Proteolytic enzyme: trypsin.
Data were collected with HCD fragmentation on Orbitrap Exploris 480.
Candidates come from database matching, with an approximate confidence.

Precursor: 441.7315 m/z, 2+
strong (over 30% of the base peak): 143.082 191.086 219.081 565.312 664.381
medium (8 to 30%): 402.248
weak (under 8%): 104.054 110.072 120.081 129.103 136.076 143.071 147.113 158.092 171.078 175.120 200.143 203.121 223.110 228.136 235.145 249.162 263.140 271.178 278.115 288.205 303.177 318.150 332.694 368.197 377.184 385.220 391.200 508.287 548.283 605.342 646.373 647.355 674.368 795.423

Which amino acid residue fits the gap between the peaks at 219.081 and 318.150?
Difference 99.069, in line with valine (V) (residue mass 99.068).

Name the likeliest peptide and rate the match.
SMVYNLR
Reliability: firm

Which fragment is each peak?
104.054 is immonium M, 136.076 is immonium Y, 158.092 is y1-NH3+, 175.120 is y1+, 191.086 is a2+, 200.143 is int. NL-CO, 219.081 is b2+, 228.136 is int. NL, 235.145 is int. VY-CO, 263.140 is int. VY, 271.178 is y2-NH3+, 278.115 is int. YN, 288.205 is y2+, 318.150 is b3+, 332.694 is y5++, 377.184 is int. VYN, 385.220 is y3-NH3+, 391.200 is int. YNL, 402.248 is y3+, 548.283 is y4-NH3+, 565.312 is y4+, 647.355 is y5-NH3+, 664.381 is y5+, 795.423 is y6+

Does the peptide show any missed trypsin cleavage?
None.

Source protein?
Chemotaxis protein (C3Y92_15715, A0A4P6HT41, Solidesulfovibrio carbinolicus), residues 344 to 350.

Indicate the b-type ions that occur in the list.
b2 and b3.

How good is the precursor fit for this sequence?
Theoretical m/z = 441.7287, thus error = +6.3 ppm.